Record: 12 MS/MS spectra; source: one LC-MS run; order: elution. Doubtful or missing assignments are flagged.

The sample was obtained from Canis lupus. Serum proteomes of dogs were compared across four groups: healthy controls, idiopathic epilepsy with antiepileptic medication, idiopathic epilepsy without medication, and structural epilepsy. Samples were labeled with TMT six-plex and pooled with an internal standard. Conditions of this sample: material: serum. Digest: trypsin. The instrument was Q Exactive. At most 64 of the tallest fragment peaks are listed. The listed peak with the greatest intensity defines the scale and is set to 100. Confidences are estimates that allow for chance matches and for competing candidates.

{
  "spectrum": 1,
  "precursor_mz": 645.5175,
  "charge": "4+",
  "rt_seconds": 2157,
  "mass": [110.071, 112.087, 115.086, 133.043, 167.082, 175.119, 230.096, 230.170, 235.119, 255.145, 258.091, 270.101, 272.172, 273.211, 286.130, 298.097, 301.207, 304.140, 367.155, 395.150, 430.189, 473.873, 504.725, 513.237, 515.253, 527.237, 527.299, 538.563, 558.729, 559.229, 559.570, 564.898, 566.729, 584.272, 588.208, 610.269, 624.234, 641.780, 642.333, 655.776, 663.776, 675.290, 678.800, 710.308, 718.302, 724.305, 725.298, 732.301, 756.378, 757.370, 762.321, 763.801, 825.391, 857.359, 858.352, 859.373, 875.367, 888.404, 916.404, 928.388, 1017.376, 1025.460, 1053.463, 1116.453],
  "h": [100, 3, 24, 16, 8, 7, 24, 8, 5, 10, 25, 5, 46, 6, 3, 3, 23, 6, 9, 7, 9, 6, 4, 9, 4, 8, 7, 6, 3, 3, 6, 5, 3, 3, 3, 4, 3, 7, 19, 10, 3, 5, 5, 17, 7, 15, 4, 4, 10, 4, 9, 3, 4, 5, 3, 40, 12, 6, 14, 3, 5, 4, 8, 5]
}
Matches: not identified

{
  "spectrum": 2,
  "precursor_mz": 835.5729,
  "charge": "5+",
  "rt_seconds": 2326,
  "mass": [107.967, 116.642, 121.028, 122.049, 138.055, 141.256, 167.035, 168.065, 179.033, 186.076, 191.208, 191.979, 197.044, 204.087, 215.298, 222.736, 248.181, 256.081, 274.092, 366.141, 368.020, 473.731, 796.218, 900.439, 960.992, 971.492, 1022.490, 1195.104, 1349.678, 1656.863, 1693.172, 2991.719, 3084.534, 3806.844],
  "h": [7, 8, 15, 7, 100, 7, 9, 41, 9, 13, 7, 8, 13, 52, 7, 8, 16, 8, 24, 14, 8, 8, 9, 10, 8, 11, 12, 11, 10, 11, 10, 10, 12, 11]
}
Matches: no confident match

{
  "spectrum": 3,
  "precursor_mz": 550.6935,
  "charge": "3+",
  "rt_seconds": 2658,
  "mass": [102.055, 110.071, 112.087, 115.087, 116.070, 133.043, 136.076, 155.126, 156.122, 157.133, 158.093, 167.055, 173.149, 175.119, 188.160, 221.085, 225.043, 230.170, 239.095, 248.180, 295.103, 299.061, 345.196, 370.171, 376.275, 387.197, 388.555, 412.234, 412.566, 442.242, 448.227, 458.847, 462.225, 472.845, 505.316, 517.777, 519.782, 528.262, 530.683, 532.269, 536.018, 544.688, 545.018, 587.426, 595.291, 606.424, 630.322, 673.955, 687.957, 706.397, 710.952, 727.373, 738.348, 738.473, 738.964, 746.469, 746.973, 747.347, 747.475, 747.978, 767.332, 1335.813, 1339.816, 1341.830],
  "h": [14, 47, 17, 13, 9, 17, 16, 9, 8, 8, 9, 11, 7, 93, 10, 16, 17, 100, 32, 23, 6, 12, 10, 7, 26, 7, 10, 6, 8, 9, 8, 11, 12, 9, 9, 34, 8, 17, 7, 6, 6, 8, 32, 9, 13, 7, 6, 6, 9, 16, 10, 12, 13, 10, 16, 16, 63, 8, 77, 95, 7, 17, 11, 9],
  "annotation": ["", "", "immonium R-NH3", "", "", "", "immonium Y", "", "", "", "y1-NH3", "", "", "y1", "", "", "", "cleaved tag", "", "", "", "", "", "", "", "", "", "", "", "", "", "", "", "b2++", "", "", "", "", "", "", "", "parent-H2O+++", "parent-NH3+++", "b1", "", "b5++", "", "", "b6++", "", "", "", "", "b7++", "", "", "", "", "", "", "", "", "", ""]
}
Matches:
1. (tmt)-K(tmt)K(tmt)PGIYTR (confidence 75%)

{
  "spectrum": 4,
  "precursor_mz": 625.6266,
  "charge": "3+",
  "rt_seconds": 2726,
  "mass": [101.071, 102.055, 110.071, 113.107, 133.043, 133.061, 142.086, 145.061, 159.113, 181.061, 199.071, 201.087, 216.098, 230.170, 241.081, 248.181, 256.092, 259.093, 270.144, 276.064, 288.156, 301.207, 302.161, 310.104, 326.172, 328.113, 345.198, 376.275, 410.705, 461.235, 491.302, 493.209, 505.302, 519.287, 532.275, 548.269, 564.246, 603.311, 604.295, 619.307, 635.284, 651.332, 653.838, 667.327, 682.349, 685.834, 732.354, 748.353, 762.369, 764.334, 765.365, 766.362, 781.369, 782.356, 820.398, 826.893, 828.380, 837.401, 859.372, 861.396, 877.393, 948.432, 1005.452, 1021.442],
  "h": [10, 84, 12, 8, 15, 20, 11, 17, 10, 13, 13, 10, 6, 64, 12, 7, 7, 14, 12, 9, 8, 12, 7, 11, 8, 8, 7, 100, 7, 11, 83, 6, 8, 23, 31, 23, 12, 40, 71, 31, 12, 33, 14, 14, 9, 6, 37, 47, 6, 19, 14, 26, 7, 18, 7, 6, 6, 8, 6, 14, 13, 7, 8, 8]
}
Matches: unassigned

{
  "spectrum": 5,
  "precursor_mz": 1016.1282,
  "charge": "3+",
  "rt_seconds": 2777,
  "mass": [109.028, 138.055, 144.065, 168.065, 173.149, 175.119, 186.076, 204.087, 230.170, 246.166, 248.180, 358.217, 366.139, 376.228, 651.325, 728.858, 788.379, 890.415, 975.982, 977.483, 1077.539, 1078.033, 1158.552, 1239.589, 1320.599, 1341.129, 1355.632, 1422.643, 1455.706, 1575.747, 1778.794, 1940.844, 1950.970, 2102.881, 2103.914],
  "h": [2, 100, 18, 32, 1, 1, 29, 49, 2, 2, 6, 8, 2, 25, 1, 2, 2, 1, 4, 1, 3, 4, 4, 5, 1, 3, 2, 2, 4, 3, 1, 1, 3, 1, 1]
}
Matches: unknown

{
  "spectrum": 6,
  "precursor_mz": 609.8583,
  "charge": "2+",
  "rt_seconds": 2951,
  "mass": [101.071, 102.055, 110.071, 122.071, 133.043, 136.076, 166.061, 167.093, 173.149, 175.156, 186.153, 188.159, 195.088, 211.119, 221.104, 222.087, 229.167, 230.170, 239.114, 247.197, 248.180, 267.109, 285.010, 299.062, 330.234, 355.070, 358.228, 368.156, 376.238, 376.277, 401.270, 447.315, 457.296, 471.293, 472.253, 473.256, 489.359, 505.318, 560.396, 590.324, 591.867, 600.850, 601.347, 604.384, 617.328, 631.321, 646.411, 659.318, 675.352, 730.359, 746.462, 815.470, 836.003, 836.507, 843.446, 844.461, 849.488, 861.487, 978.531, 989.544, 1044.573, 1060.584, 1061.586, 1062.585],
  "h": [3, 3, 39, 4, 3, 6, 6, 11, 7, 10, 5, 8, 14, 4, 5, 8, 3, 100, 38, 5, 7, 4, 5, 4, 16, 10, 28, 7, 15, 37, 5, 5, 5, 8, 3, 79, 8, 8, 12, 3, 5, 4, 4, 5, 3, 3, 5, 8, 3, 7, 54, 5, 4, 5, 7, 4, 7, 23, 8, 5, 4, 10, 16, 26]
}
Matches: unassigned

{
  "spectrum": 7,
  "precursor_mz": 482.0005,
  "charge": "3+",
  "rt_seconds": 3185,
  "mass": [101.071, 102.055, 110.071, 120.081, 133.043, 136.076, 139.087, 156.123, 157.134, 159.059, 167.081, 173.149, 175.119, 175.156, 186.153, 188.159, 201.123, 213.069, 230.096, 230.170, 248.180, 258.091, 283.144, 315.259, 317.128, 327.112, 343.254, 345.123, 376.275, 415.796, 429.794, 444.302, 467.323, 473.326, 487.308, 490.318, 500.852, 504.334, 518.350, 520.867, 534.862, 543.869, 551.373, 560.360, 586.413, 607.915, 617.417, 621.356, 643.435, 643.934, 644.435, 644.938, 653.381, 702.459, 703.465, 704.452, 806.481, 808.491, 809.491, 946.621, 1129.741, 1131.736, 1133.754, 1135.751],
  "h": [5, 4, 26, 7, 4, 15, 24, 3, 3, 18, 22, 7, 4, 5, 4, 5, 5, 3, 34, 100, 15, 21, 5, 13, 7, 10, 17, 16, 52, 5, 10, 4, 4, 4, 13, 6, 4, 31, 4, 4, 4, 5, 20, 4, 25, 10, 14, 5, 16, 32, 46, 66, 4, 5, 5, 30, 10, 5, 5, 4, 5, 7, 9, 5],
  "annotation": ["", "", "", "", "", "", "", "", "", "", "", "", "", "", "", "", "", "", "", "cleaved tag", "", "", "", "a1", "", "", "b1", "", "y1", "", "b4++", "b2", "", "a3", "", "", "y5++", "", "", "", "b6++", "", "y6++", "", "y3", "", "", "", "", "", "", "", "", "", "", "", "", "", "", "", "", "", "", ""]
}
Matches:
1. (tmt)-ITGK(tmt)PIK(tmt) (confidence 30%)

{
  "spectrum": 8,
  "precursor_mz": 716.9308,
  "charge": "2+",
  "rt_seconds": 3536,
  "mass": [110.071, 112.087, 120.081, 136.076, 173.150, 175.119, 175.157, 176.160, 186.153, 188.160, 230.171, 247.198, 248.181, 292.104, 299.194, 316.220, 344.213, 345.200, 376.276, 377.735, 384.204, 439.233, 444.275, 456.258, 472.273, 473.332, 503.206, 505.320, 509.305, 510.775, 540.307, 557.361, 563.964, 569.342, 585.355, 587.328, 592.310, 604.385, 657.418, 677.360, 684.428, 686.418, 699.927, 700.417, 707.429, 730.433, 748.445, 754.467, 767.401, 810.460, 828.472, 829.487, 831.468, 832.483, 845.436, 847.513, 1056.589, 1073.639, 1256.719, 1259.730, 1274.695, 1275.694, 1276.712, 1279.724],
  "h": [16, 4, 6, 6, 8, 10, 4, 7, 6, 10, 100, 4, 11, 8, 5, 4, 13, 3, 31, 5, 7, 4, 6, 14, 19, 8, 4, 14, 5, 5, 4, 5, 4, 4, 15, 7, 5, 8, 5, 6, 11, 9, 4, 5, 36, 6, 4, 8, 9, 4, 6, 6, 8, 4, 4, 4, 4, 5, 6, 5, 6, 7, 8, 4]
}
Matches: none found

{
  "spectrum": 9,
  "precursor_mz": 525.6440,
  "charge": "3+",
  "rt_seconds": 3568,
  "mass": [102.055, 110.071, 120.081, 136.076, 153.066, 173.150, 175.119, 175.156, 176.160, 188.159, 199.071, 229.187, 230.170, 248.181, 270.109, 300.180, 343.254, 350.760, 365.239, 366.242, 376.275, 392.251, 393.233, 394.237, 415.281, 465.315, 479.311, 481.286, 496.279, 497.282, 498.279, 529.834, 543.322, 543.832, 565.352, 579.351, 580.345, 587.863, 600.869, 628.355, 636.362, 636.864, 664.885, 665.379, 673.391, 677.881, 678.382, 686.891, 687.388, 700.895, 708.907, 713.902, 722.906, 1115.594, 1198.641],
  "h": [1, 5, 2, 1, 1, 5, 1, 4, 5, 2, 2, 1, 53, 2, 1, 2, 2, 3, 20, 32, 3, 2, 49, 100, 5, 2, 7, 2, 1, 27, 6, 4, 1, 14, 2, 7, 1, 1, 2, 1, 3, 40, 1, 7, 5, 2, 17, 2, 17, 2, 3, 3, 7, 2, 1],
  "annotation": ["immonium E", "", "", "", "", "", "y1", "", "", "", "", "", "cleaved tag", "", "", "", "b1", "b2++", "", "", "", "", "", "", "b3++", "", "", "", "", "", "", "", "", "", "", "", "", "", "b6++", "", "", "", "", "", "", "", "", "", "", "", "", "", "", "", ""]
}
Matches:
1. (tmt)-LK(tmt)EELEEAR (confidence 65%)

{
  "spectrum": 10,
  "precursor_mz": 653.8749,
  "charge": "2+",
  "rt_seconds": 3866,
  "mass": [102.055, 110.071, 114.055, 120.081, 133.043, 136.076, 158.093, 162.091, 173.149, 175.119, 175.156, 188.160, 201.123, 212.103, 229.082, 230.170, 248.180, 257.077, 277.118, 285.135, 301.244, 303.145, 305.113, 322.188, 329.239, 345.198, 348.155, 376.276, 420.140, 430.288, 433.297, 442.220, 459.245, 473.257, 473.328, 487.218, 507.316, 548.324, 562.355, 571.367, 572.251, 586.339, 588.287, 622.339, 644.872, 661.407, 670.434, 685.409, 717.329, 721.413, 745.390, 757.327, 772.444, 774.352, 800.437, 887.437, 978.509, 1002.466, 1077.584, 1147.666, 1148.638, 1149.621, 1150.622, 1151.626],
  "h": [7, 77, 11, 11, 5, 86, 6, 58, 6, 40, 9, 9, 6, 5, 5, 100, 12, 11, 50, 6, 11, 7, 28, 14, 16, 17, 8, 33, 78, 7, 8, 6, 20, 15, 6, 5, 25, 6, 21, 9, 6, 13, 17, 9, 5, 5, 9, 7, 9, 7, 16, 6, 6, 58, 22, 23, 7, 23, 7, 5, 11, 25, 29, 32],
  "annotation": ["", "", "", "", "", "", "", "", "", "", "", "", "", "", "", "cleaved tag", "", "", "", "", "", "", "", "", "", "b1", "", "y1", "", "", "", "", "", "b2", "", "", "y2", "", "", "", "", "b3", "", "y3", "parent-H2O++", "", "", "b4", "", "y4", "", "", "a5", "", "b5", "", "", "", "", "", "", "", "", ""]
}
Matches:
1. (tmt)-DQLVDMK(tmt) (confidence 85%)
Formula: C51[13C]8H101N11[15N]2O17S
Bonds covered: 6 of 6

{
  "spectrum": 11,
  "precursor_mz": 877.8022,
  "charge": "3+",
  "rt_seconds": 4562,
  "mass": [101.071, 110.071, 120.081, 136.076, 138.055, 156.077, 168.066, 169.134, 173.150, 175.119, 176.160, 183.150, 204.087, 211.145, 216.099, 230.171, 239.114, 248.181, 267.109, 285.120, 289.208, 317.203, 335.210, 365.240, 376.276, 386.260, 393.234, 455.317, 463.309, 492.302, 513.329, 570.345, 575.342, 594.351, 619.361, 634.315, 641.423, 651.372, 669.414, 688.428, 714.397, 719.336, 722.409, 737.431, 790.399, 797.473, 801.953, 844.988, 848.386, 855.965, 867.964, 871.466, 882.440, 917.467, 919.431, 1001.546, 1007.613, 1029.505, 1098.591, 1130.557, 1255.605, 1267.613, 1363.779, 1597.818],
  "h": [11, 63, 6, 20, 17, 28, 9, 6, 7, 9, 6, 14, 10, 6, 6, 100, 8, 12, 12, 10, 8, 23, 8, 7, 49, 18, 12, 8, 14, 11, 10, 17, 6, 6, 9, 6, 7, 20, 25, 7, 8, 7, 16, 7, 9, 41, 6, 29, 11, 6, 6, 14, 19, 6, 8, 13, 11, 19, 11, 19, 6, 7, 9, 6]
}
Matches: no confident match

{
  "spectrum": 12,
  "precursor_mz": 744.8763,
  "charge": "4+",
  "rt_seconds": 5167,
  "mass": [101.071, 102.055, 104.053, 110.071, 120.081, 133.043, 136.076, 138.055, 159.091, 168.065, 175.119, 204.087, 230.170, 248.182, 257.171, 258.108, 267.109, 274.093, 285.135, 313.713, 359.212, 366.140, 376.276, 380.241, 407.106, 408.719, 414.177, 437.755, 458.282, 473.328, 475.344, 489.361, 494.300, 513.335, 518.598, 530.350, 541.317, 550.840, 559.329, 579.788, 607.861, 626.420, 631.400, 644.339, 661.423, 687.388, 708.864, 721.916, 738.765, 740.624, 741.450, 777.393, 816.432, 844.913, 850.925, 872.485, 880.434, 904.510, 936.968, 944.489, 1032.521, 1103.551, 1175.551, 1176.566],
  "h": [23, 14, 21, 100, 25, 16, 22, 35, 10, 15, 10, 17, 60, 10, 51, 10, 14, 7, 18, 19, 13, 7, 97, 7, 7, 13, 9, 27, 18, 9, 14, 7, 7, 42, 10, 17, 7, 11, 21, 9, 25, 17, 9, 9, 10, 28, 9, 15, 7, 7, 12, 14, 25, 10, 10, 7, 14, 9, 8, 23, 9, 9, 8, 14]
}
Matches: unassigned